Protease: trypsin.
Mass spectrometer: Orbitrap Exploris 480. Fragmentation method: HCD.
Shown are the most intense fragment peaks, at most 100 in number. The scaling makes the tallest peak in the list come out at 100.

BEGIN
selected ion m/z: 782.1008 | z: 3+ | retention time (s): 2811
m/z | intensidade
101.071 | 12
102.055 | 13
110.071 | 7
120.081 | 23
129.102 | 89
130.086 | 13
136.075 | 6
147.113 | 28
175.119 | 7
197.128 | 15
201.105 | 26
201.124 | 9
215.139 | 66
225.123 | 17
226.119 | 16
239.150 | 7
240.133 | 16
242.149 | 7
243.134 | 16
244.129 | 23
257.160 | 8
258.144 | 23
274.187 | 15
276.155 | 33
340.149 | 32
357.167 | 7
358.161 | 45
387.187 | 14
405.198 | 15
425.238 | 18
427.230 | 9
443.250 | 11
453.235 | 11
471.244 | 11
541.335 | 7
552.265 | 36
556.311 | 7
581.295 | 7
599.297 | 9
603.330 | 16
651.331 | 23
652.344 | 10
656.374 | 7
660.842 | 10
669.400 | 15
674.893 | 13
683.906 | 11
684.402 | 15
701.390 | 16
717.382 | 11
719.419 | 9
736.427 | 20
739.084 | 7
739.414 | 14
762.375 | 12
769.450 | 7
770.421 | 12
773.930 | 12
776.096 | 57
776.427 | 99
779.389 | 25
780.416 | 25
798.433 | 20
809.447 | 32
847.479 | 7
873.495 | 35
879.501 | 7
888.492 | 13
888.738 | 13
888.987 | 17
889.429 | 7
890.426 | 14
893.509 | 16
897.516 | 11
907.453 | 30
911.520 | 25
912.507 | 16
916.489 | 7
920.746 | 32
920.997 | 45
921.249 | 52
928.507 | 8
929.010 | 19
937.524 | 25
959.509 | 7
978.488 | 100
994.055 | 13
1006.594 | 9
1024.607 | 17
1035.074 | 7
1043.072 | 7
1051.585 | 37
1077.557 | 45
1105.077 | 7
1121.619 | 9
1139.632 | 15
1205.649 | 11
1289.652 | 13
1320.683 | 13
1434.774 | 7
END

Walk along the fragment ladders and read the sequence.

The precursor has m/z 782.1008 and charge 3+, which gives a neutral mass of 2343.281 Da.

Take water plus a proton (19.018) as the start and read the y series from the C-terminus:
y1 147.113: +128.095 = K
y2 276.155: +129.042 = E
y3 405.198: +129.043 = E
y4 552.265: +147.067 = F
y5 651.331: +99.066 = V
y6 779.389: +128.058 = Q
y7 907.453: +128.064 = Q
y8 978.488: +71.035 = A
y9 1077.557: +99.069 = V
y10 1205.649: +128.092 = K
y11 1320.683: +115.034 = D
Interval from the last y ion to the full peptide (MH+): 1023.60 = a gap of unknown composition

b series, N-terminal residue first, counted from a proton (1.007):
b2 243.134: +242.127 = a mass that would fit E + L/I, or K + N
b3 358.161: +115.027 = D
b4 471.244: +113.083 = L/I
b5 599.297: +128.053 = Q
b7 798.433: +199.136 = a mass that would fit A + K
b8 911.520: +113.087 = L/I
b9 1024.607: +113.087 = L/I
b10 1139.632: +115.025 = D

Partial sequence: <gap 242.127>DLQ<gap 199.136>LLDKVAQQVFEEK. I and L are not distinguished.

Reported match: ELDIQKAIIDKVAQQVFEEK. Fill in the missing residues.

242.127: EL, 242.127 by calculation
199.136: KA, 199.132 by calculation
Calculated mass 2343.269 Da; observed 2343.281 Da.

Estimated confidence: 99%
Ions assigned:
978.488,y8
776.427,parent-NH3+++
129.102,y1-H2O
215.139,a2
776.096,parent-H2O+++
358.161,b3
1077.557,y9
1051.585,y18++
552.265,y4
873.495,y15++
276.155,y2
809.447,y14++
340.149,b3-H2O
907.453,y7
147.113,y1
779.389,y6
780.416,b7-H2O
911.520,b8
937.524,y16++
120.081,imm F
244.129,internal DK
651.331,y5
258.144,y2-H2O
798.433,b7
929.010,y16-NH3++
888.987,b16-NH3++ isotope
225.123,b2-H2O
1024.607,b9
243.134,b2
893.509,b8-H2O
603.330,y10++
701.390,y18+++
1139.632,b10
684.402,b12++ isotope
405.198,y3
890.426,y7-NH3
739.414,y19+++ isotope
387.187,y3-H2O
1320.683,y11
130.086,y1-NH3
888.492,b16-NH3++
102.055,a1
994.055,y17++
674.893,b12-H2O++
773.930,y13++
101.071,imm Q
762.375,y6-NH3
717.382,y12++
1205.649,y10
683.906,b12++
453.235,b4-H2O
443.250,a4
471.244,b4
660.842,y11++
1006.594,b9-H2O
719.419,b13++
1121.619,b10-H2O
599.297,b5
427.230,internal VAQQ
257.160,internal QK
928.507,y16-H2O++
242.149,internal IQ
847.479,b15++
581.295,b5-H2O
739.084,y19+++
1043.072,y18-NH3++
1035.074,b18++